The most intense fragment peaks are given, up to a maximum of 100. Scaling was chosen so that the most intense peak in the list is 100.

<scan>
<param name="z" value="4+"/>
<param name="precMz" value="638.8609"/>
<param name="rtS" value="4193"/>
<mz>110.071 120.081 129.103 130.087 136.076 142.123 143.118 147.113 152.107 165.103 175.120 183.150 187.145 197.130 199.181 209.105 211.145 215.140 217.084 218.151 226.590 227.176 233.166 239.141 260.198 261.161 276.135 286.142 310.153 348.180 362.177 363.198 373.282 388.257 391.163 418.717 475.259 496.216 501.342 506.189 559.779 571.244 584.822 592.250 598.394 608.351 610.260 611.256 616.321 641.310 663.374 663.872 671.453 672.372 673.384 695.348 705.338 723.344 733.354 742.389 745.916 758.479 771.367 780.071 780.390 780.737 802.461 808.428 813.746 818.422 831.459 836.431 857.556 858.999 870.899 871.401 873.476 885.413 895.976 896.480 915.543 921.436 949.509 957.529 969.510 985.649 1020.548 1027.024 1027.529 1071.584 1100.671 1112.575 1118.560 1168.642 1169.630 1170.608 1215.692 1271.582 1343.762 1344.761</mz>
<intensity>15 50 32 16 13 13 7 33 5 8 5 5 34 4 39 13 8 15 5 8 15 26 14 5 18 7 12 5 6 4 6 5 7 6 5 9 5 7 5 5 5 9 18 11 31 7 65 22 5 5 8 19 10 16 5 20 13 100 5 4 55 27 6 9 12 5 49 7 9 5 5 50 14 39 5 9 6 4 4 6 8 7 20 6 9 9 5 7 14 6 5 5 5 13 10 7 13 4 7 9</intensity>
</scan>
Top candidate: AHTDAGGIILLFQDDKVSGLQLLK - strong; alternatively AHTDAGGLILLFQDDKVSGLQLLK - very weak
The sequence fits with Ile and with Leu.
Modified residues: none
Molecular formula: C115H190N30O35
Calculated monoisotopic mass: 2551.4010 Da
Precursor mass error: +5.3 ppm
Bonds covered: 19 of 23
Measured neutral mass: 2551.414 Da
Residues the ladder does not order: A1-H2, D4-A5, G19-L20
Peaks accounted for (best match): 147.11 [y1], 260.20 [y2], 373.28 [y3], 187.15 [y3++], 501.34 [y4], 671.45 [y6], 758.48 [y7], 857.56 [y8], 985.65 [y9], 1100.67 [y10], 1215.69 [y11], 608.35 [y11++], 1343.76 [y12], 745.92 [y13++], 802.46 [y14++], 859.00 [y15++], 915.54 [y16++], 209.11 [b2], 310.15 [b3], 496.22 [b5], 610.26 [b7], 723.34 [b8], 362.18 [b8++], 836.43 [b9], 418.72 [b9++], 949.51 [b10], 475.26 [b10++], 129.10 [y1-H2O], 130.09 [y1-NH3], 663.37 [y12-H2O++], 663.87 [y12-NH3++], 592.25 [b7-H2O], 705.34 [b8-H2O], 818.42 [b9-H2O], 695.35 [a8], 808.43 [a9], 199.18 [int. II-CO], 217.08 [int. TD], 227.18 [int. II], 233.17 [int. LF-CO], 261.16 [int. LF], 276.14 [int. FQ], 391.16 [int. FQD], 506.19 [int. FQDD], 110.07 [imm. H], 120.08 [imm. F], 1344.76 [y12 iso1]

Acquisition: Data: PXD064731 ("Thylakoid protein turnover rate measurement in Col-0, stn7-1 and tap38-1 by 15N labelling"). The sample was prepared from Arabidopsis thaliana. The sample: strain: Col-0; genotype: wild type; treatment: 15N metabolic labelling. The protease used was trypsin. The measurements used Orbitrap Exploris 240 as the mass spectrometer and HCD for fragmentation.